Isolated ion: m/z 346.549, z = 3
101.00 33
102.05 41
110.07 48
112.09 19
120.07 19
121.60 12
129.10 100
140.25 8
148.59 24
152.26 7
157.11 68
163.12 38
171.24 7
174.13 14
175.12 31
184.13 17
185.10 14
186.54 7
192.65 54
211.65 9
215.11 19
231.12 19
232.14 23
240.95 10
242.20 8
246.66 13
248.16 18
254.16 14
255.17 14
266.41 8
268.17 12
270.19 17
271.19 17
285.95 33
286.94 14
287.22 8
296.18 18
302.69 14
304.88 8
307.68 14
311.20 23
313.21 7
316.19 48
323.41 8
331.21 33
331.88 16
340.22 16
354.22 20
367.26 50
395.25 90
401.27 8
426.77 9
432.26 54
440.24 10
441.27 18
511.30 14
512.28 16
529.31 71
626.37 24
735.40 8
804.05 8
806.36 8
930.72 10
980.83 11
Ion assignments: 112.09 [Imm-R-17], 148.59 [b2-17^2], 157.11 [b2^2], 175.12 [y1], 215.11 [y2-17], 232.14 [y2], 246.66 [b4-17^2], 255.17 [b4^2], 296.18 [b2-17], 313.21 [b2], 331.21 [y3], 354.22 [b6^2], 395.25 [b3-17], 432.26 [y4], 441.27 [y8^2], 511.30 [y5-18], 512.28 [y5-17], 529.31 [y5], 626.37 [y6]
Assignment: RRVPPTVGR, probability 0.99
Modifications: none
Elemental formula: C44H80N18O11
Monoisotopic mass: 1036.6254 Da
Backbone bonds with an ion: 8 of 8
Protein match: Pseudokinase FAM20A (FAM20A, Q96MK3)
Position in protein: 276-284
Protein's organism: Homo sapiens

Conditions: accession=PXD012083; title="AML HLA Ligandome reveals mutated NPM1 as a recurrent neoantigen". The sample originates from Homo sapiens. Sample details: material: peripheral blood mononuclear cells; clinical group: acute myeloid leukemia; extract: HLA-bound peptides (immunoprecipitation). Enzyme field: none; sample not digested. Fragmentation used: HCD.